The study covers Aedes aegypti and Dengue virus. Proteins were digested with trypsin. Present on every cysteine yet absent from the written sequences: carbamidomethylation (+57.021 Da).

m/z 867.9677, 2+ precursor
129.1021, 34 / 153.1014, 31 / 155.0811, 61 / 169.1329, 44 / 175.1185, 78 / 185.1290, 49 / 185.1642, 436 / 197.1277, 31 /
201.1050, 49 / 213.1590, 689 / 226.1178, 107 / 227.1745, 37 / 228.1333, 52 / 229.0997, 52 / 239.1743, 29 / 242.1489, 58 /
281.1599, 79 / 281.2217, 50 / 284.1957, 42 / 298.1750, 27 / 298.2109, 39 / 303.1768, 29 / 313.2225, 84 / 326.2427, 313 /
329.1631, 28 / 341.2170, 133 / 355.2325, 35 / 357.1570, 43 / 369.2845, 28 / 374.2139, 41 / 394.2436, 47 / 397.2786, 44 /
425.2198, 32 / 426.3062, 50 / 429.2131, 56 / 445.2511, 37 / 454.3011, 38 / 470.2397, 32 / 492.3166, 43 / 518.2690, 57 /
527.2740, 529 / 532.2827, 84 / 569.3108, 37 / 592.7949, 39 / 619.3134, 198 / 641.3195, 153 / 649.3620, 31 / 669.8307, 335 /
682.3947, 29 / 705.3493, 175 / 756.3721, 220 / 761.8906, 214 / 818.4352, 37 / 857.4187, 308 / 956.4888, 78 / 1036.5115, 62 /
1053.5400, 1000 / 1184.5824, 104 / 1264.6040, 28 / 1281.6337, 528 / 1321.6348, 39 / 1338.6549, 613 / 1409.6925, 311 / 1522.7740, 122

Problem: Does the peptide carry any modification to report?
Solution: No, none to report.

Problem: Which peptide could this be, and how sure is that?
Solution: VILAGPMPVTHSSAAQR
ID confidence: 99%

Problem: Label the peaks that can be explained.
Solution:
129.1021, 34 [?] / 153.1014, 31 [?] / 155.0811, 61 [int GP] / 169.1329, 44 [int PV-CO] / 175.1185, 78 [y1] / 185.1290, 49 [int LA] / 185.1642, 436 [a2] / 197.1277, 31 [int PV] /
201.1050, 49 [int PM-CO] / 213.1590, 689 [b2] / 226.1178, 107 [int AGP] / 227.1745, 37 [int IL] / 228.1333, 52 [?] / 229.0997, 52 [int PM] / 239.1743, 29 [?] / 242.1489, 58 [int LAG] /
281.1599, 79 [?] / 281.2217, 50 [?] / 284.1957, 42 [?] / 298.1750, 27 [int PVT] / 298.2109, 39 [int ILA] / 303.1768, 29 [y2] / 313.2225, 84 [?] / 326.2427, 313 [b3] /
329.1631, 28 [?] / 341.2170, 133 [?] / 355.2325, 35 [int ILAG] / 357.1570, 43 [int AGPM] / 369.2845, 28 [a4] / 374.2139, 41 [y3] / 394.2436, 47 [?] / 397.2786, 44 [b4] /
425.2198, 32 [int PMPV] / 426.3062, 50 [a5] / 429.2131, 56 [y8++] / 445.2511, 37 [y4] / 454.3011, 38 [b5] / 470.2397, 32 [?] / 492.3166, 43 [?] / 518.2690, 57 [y10-H2O++] /
527.2740, 529 [y10++] / 532.2827, 84 [y5] / 569.3108, 37 [?] / 592.7949, 39 [y11++] / 619.3134, 198 [y6] / 641.3195, 153 [y12++] / 649.3620, 31 [?] / 669.8307, 335 [y13++] /
682.3947, 29 [b7] / 705.3493, 175 [y14++] / 756.3721, 220 [y7] / 761.8906, 214 [y15++] / 818.4352, 37 [y16++] / 857.4187, 308 [y8] / 956.4888, 78 [y9] / 1036.5115, 62 [y10-NH3] /
1053.5400, 1000 [y10] / 1184.5824, 104 [y11] / 1264.6040, 28 [y12-NH3] / 1281.6337, 528 [y12] / 1321.6348, 39 [y13-NH3] / 1338.6549, 613 [y13] / 1409.6925, 311 [y14] / 1522.7740, 122 [y15]

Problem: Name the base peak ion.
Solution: The ion at m/z 1053.5400 is y10, corresponding to the last 10 residues (PVTHSSAAQR), charge 1+.